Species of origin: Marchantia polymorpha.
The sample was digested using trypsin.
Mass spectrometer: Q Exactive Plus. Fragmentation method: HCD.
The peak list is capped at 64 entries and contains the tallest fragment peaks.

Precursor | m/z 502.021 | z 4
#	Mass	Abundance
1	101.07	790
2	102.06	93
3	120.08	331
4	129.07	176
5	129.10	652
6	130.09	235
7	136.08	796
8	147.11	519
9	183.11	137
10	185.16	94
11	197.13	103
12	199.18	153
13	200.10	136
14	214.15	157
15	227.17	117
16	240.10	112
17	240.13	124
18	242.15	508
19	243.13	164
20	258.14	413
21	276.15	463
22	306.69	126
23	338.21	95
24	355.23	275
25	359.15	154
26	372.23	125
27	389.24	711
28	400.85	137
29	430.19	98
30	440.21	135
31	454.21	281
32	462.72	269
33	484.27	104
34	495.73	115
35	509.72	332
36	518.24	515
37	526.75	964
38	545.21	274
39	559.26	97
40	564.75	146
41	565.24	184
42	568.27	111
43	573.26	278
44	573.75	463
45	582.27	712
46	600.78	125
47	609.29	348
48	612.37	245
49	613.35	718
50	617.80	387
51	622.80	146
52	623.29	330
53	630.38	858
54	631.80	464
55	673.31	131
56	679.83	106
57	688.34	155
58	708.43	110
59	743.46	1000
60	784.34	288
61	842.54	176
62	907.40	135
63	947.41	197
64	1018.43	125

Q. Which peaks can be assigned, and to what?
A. 147.11 is y1 +K | 276.15 is y2 +E | 389.24 is y3 +L | 630.38 is y5 +QI | 743.46 is y6 +I | 372.23 is y6²⁺ | 842.54 is y7 +V | 359.15 is b3 +KDD | 430.19 is b4 +A | 545.21 is b5 +D | 673.31 is b6 +K | 454.21 is b8²⁺ +YA | 518.24 is b9²⁺ +Q | 582.27 is b10²⁺ +Q | 631.80 is b11²⁺ +V | 688.34 is b12²⁺ +I | 129.10 is y1-H2O | 130.09 is y1-NH3 | 258.14 is y2-H2O | 612.37 is y5-H2O | 613.35 is y5-NH3 | 306.69 is y5-H2O²⁺ | 1018.43 is b9-NH3 | 509.72 is b9-NH3²⁺ | 573.26 is b10-H2O²⁺ | 573.75 is b10-NH3²⁺ | 622.80 is b11-H2O²⁺ | 623.29 is b11-NH3²⁺ | 679.83 is b12-NH3²⁺ | 199.18 is internal IL-CO | 200.10 is internal AQ | 214.15 is internal IQ-CO | 227.17 is internal IL | 242.15 is internal IQ | 243.13 is internal LE | 355.23 is internal IQI | 484.27 is internal QILE | 101.07 is Imm-Q | 102.06 is Imm-E | 136.08 is Imm-Y

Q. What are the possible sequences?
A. KDDADKYAQQVIQILEK
Estimated probability: 99%

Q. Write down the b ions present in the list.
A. b3, b4, b5, b6, b8, b9, b10, b11 and b12.

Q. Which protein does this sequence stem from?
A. MalT-like TPR region domain-containing protein (AXG93_3384s1630, A0A176WF28), residues 424 to 440.

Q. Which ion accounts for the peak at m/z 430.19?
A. m/z 430.19 = b4; the first 4 residues (KDDA), charge 1+.